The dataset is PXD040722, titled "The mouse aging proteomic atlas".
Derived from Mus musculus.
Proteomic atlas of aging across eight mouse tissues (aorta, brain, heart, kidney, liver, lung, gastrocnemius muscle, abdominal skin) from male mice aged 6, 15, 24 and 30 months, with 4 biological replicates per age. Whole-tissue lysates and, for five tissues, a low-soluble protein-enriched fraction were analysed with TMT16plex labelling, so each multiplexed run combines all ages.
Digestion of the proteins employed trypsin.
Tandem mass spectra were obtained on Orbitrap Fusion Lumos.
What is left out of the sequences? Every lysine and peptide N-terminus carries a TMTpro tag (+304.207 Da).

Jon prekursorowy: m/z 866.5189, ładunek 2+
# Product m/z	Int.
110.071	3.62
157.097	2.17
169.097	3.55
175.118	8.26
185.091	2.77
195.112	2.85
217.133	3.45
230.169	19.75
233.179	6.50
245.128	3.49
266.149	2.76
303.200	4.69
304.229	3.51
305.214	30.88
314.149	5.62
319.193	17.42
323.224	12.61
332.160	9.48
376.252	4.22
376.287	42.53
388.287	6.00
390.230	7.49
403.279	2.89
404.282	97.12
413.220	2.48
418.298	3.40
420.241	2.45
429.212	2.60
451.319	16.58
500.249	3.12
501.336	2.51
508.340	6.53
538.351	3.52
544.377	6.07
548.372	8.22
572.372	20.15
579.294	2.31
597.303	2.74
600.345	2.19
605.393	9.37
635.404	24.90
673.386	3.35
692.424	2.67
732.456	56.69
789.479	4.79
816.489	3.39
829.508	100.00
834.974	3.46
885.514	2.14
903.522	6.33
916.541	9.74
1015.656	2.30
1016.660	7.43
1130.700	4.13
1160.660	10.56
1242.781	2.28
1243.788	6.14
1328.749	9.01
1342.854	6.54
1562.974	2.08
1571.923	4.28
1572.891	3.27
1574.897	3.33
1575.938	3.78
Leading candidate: VPAPFSPPPSK
Confidence in the match: 0.99
Runners-up: -
Modifications: only the fixed ones
Elemental formula: C70[13C]14H132N14[15N]4O20
Error: +0.9 ppm
Explained intensity: 72%
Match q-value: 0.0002
Organism: Mus musculus
Order taken from the database: P4-F5
Fragment ions:
451.319 → y1
538.351 → y2
635.404 → y3
732.456 → y4
829.508 → y5
916.541 → y6
1160.660 → y8
1328.749 → y10
404.282 → b1
501.336 → b2
572.372 → b3
816.489 → b5
903.522 → b6
885.514 → b6-H2O
376.287 → a1
544.377 → a3
157.097 → int. SP-CO
169.097 → int. PA
185.091 → int. SP
195.112 → int. PP
217.133 → int. PF-CO
245.128 → int. PF
266.149 → int. PAP
314.149 → int. PFS-H2O
332.160 → int. PFS
413.220 → int. PAPF
429.212 → int. PFSP
500.249 → int. PAPFS
597.303 → int. PAPFSP
305.214 → tag ion